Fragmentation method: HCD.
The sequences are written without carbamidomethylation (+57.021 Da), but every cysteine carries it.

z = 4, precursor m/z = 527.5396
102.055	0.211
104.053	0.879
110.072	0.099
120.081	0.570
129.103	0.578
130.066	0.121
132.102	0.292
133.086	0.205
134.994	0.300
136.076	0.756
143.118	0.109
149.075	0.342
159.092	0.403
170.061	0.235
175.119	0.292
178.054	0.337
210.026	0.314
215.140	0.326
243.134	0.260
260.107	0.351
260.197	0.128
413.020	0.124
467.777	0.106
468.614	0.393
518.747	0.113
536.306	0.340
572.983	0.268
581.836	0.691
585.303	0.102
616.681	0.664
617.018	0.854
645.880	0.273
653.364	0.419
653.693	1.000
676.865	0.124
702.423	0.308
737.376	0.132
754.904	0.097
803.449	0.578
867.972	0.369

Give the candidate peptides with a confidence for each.
MQLESDLKLDRLETFLR
Match confidence: 99%

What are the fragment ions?
  102.06 immonium E
  104.05 immonium M
  120.08 immonium F
  175.12 y1
  260.11 b2
  467.78 y7 2+
  468.61 y11 3+
  581.84 y9 2+
  616.68 y15 3+
  617.02 y15 3+ 13C
  645.88 y10 2+
  702.42 y11 2+
  803.45 y13 2+
  867.97 y14 2+

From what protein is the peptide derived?
Supervillin (SVIL, O95425), residues 1259 to 1275.

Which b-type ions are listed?
b2.

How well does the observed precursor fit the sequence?
The theoretical m/z is 527.5359, which gives an error of +7.1 ppm.